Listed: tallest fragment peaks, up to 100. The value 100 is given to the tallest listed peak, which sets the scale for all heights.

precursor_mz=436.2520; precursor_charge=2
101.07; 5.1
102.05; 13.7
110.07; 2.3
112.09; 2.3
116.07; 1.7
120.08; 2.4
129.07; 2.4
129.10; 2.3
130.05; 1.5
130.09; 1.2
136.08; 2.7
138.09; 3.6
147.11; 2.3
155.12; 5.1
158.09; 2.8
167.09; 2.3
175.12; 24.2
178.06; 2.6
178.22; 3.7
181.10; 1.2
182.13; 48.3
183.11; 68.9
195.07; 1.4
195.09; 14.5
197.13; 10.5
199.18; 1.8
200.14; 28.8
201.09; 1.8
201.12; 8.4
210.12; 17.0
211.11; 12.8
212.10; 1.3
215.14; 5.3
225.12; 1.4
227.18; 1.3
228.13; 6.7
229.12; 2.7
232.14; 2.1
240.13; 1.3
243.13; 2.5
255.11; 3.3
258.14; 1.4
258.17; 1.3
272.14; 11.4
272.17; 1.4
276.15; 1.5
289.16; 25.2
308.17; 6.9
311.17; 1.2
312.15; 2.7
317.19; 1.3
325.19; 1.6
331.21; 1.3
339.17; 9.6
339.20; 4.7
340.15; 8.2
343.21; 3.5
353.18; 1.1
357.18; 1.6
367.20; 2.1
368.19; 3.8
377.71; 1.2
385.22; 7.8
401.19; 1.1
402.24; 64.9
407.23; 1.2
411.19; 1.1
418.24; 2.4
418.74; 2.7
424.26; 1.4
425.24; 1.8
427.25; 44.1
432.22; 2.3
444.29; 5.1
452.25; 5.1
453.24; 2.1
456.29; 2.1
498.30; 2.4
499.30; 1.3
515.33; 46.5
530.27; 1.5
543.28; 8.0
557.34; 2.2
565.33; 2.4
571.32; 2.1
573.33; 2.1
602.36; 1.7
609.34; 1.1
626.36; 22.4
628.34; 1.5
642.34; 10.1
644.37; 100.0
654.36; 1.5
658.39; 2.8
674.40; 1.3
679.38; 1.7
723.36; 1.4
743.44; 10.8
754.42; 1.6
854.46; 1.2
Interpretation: no confident match
Measured neutral mass: 870.489 Da

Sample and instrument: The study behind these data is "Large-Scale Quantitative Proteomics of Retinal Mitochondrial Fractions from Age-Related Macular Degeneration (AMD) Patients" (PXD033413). The sample was prepared from Homo sapiens. Recorded for this sample: material: retinal pigment epithelium, organelle-enriched fraction; clinical group: early AMD (Minnesota Grading System stage 2). Proteins were subjected to digestion with trypsin. Spectra from Orbitrap Fusion Lumos.